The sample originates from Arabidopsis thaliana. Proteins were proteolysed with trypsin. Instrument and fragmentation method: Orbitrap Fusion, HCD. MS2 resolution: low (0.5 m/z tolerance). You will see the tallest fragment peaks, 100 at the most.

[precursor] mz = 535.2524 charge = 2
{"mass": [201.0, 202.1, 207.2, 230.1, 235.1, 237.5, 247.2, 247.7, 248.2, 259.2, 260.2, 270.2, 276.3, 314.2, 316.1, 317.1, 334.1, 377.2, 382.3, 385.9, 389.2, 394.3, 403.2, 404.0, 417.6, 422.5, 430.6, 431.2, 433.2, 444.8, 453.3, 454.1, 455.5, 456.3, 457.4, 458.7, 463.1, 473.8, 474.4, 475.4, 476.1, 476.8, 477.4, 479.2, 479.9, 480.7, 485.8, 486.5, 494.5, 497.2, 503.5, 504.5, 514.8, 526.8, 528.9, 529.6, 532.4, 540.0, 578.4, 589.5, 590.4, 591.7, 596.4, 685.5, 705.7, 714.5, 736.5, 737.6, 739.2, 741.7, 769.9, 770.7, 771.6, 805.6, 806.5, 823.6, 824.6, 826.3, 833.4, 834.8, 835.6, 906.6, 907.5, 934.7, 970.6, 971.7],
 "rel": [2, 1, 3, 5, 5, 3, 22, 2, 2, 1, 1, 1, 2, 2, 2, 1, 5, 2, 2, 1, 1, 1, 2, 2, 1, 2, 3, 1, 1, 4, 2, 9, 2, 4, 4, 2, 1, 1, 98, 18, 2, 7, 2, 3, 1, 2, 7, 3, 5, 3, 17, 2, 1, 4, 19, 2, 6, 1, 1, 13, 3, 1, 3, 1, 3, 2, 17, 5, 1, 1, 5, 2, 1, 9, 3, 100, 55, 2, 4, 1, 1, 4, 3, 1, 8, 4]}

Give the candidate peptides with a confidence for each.
1. VM(ox)SFDPTTR | 99%

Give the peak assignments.
b2 247.2
y4-H2O 456.3
y4-NH3 457.4
y4 474.4
y4 M+1 475.4
y8²⁺ 485.8
y5 589.5
y5 M+1 590.4
b5 596.4
y6 736.5
y6 M+1 737.6
y7-H2O 805.6
y7 823.6
y7 M+1 824.6
y8 970.6
y8 M+1 971.7